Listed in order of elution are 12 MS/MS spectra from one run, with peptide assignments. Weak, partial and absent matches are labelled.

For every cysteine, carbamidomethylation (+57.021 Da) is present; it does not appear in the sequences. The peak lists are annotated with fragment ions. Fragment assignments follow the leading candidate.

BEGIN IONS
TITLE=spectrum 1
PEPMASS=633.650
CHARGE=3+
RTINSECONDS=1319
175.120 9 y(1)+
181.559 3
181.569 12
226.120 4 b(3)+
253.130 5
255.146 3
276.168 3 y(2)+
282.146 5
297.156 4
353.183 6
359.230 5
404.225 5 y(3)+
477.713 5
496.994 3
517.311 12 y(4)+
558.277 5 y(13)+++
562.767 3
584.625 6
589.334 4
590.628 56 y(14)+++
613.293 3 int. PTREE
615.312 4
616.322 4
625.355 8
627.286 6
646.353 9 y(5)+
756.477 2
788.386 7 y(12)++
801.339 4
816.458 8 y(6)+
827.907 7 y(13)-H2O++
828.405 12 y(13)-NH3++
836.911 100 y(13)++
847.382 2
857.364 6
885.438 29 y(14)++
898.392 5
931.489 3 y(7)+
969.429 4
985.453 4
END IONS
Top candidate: GAPPTREEEDK[+42.0106]ELQTR as its M+1 isotope (confidence 99%)
Calculated monoisotopic mass: 1896.9177 Da
Bonds covered: 10 of 15
Order taken from the database: G1-A2, T5-E9

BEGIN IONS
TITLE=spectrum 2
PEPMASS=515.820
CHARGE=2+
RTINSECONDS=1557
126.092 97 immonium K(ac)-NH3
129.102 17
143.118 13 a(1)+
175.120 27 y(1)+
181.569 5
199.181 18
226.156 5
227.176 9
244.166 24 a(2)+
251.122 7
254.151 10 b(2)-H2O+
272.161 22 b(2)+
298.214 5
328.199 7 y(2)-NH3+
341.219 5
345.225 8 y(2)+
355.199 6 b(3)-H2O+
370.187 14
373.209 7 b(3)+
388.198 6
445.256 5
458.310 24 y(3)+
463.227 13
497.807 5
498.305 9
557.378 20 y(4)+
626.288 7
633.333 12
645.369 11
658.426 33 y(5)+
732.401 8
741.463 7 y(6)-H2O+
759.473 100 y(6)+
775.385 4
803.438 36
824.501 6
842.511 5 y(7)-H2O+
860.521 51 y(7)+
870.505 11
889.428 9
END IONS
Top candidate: K[+42.0106]TTTVLK[+42.0106]R (confidence 90%)
Calculated monoisotopic mass: 1029.6182 Da
Bonds covered: 7 of 7
Order taken from the database: none

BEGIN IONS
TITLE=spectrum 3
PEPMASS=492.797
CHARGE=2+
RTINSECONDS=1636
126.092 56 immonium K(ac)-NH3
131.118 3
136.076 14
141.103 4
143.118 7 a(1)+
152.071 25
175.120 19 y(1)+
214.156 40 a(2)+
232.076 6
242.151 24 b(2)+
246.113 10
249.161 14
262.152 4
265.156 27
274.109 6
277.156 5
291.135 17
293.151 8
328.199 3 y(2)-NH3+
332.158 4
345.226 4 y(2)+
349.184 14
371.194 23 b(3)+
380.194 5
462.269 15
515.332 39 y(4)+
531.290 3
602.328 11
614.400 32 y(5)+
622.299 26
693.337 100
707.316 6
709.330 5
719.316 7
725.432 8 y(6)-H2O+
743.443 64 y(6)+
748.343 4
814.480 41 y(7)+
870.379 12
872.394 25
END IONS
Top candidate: K[+42.0106]AEVGLK[+42.0106]R (confidence 90%)
Calculated monoisotopic mass: 983.5764 Da
Bonds covered: 6 of 7
Order taken from the database: G5-L6

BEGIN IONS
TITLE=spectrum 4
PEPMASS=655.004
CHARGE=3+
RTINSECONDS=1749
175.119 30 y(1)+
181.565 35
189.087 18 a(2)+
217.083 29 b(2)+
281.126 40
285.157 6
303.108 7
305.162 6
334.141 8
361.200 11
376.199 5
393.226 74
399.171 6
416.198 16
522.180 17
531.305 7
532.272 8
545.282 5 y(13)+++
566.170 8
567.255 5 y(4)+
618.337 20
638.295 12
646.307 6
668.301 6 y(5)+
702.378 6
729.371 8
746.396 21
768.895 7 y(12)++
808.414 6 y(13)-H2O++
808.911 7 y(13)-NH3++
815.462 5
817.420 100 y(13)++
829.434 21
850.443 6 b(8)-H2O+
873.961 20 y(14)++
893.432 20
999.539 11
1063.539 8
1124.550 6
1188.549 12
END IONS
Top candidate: SELPTRPSK[+42.0106]SK[+42.0106]TYNDR (confidence 35%)

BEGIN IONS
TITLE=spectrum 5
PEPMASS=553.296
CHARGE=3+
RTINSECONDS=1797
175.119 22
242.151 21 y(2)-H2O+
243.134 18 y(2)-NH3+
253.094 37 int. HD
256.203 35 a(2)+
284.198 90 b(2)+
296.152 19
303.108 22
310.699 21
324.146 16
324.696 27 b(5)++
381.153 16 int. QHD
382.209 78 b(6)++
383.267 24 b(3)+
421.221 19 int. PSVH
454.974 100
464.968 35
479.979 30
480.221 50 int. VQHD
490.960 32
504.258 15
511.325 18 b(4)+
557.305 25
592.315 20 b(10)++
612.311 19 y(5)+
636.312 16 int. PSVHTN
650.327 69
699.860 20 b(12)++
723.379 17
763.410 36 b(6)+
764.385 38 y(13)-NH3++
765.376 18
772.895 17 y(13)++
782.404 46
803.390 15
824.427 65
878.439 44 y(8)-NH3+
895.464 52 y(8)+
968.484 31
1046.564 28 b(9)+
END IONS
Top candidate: IK[+42.0106]VQHDPSVHTNQL (confidence 90%); or [+42.0106]-IKVQHDPSVHTNQL (confidence 10%)
The site of the modification is ambiguous.
Calculated monoisotopic mass: 1656.8584 Da
Bonds covered: 9 of 13
Cleavage: one end was not made by the enzyme
Order taken from the database: P7-V9, T11-N12, Q13-L14

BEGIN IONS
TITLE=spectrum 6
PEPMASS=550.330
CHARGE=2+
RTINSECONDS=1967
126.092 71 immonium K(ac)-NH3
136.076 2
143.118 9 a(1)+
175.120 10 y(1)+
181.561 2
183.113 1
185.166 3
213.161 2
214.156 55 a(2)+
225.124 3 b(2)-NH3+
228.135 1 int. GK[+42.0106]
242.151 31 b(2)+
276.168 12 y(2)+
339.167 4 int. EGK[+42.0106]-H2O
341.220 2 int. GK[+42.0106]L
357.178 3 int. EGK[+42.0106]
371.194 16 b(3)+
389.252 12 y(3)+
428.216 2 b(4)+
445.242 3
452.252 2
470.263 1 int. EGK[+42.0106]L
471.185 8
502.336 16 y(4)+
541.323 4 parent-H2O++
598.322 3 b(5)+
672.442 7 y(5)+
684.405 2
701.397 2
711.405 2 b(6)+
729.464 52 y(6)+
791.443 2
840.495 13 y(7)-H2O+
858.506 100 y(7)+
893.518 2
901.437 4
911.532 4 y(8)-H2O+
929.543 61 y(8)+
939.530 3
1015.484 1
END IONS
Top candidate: K[+42.0106]AEGK[+42.0106]LLTR (confidence 90%)
Calculated monoisotopic mass: 1098.6397 Da
Bonds covered: 8 of 8
Order taken from the database: none

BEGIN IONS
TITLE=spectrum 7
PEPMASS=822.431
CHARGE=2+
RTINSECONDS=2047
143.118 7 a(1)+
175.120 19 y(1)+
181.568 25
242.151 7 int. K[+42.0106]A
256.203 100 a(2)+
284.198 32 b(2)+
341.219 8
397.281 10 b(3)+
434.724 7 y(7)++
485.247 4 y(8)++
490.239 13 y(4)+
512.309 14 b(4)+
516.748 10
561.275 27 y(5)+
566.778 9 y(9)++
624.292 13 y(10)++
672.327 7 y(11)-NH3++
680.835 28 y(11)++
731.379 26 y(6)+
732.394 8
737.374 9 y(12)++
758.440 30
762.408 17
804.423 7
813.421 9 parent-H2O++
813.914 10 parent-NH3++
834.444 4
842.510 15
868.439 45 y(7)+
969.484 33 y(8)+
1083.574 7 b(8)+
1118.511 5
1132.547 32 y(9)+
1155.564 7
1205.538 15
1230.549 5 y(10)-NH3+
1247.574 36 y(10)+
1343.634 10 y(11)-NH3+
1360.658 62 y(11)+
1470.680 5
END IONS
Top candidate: K[+42.0106]ILDYTHK[+42.0106]ANNSR (confidence 90%)
Calculated monoisotopic mass: 1642.8427 Da
Bonds covered: 10 of 12
Order taken from the database: N10-S12

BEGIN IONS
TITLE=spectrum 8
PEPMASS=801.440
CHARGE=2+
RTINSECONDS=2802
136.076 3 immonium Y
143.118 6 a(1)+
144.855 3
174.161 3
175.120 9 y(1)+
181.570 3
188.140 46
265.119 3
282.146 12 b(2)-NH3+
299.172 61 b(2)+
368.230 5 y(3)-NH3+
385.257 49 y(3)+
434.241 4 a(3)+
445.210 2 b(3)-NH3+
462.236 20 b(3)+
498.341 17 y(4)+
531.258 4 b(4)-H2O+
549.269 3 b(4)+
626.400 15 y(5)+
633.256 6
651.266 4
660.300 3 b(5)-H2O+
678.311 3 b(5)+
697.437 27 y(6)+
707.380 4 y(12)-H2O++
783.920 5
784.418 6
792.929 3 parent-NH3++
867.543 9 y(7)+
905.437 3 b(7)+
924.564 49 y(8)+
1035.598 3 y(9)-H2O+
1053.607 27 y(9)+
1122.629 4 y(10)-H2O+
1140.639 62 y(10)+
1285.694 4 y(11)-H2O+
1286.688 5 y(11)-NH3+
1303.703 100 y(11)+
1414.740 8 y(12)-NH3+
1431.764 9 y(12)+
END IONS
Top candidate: K[+42.0106]QYSEGK[+42.0106]AQLPLR (confidence 90%)
Calculated monoisotopic mass: 1600.8573 Da
Bonds covered: 11 of 12
Order taken from the database: P11-L12

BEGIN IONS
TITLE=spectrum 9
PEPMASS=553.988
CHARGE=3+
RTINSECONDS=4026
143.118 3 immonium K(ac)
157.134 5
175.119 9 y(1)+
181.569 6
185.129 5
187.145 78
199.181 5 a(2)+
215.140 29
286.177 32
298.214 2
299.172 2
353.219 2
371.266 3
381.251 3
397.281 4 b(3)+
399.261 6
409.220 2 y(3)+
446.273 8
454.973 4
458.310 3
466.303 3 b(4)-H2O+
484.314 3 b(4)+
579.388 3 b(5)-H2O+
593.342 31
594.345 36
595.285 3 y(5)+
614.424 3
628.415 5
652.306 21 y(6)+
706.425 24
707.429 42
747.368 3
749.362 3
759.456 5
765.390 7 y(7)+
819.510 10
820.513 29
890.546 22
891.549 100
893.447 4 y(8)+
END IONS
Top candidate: IIK[+42.0106]SIK[+42.0106]QIGGEFSR (confidence 30%); or [+42.0106]-IIKSIK[+42.0106]QIGGEFSR (confidence 5%)
The site of the modification is ambiguous.

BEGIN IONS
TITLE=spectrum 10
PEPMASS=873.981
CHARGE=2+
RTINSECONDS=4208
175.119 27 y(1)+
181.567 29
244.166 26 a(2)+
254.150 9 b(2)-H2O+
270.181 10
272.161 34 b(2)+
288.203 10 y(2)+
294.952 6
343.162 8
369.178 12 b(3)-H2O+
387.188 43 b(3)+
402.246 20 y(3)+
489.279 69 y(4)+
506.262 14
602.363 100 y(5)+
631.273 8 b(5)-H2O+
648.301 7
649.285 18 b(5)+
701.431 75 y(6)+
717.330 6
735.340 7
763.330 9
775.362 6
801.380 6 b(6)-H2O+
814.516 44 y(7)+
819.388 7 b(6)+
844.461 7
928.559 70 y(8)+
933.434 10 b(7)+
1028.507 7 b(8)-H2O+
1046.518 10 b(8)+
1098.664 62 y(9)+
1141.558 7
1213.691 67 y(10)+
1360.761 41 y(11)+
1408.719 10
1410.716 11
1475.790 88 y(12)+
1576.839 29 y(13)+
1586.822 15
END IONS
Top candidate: K[+42.0106]TDFDK[+42.0106]NLVLSNIR (confidence 80%); or [+42.0106]-KTDFDK[+42.0106]NLVLSNIR (confidence 10%)
The site of the modification is ambiguous.

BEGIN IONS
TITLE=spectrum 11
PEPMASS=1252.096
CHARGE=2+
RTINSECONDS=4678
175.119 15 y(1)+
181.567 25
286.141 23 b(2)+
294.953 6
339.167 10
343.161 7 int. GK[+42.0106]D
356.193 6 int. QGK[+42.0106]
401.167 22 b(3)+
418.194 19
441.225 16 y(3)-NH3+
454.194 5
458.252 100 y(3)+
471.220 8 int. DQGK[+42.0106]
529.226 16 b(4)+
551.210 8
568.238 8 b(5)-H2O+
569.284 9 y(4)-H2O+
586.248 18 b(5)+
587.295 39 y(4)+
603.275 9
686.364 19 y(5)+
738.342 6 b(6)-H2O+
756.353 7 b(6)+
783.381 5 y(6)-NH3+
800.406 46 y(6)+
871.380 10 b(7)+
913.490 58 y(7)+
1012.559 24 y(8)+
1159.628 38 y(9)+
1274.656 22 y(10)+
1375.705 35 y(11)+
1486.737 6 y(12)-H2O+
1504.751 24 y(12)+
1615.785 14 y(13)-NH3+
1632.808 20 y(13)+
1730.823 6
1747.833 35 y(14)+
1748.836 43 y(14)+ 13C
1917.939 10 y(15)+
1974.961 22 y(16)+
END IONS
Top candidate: K[+42.0106]DDQGK[+42.0106]DQETDFVLNVEPWR (confidence 85%)
Calculated monoisotopic mass: 2502.1663 Da
Bonds covered: 17 of 19
Order taken from the database: K1-D2, P18-W19

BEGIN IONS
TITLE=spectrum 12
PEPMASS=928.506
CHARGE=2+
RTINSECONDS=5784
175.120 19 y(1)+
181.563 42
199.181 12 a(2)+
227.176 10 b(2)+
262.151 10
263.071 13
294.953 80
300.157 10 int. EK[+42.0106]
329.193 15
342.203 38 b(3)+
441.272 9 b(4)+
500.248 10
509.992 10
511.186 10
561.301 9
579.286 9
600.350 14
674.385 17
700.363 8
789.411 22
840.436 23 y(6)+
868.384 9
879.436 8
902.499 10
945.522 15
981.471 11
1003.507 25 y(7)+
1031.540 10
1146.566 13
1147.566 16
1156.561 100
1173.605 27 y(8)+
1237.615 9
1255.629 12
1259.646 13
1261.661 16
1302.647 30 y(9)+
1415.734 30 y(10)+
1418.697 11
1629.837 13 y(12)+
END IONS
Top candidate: LIDVLEK[+42.0106]YSNK[+42.0106]FFR (confidence 90%)
Calculated monoisotopic mass: 1854.9880 Da
Bonds covered: 8 of 13
Order taken from the database: S9-F13

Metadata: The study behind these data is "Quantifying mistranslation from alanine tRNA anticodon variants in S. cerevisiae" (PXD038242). Sample organism: Saccharomyces cerevisiae. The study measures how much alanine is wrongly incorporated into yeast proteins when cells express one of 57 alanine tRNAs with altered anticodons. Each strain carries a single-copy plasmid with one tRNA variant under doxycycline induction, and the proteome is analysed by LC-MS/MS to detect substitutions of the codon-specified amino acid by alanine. The sample: material: cells; medium: medium lacking leucine and uracil. Digestion of the proteins employed trypsin. Precursors were fragmented using HCD; instrument: Orbitrap Eclipse.